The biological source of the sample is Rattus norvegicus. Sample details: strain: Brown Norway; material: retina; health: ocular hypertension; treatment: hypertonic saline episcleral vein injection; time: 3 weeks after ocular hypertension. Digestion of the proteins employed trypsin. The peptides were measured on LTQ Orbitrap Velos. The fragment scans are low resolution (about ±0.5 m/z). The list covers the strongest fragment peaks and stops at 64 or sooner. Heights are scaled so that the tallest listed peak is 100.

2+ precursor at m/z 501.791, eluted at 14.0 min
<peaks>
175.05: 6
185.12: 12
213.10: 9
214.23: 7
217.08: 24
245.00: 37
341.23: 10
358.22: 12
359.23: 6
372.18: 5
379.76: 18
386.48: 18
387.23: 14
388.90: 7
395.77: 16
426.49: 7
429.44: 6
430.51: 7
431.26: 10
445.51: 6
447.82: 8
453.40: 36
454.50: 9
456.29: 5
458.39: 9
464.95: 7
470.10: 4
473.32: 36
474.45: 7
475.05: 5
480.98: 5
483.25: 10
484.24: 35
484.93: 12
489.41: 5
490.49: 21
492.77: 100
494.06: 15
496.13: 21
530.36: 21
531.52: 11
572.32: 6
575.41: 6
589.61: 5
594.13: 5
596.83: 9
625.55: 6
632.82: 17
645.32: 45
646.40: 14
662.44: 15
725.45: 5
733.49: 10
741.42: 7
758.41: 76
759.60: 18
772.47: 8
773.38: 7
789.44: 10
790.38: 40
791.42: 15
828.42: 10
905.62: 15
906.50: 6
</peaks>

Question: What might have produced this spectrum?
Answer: PFLDVQKR, very strong

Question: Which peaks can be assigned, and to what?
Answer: 175.05 y1; 431.26 y3; 530.36 y4; 645.32 y5; 758.41 y6; 379.76 y6 2+; 905.62 y7; 453.40 y7 2+; 245.00 b2; 358.22 b3; 473.32 b4; 572.32 b5; 828.42 b7; 741.42 y6-NH3; 217.08 a2; 492.77 precursor-H2O 2+; 474.45 b4 iso1; 646.40 y5 iso1; 759.60 y6 iso1; 906.50 y7 iso1

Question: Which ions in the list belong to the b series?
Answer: b2, b3, b4, b5 and b7.

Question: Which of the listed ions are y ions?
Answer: y1, y3, y4, y5, y6 and y7.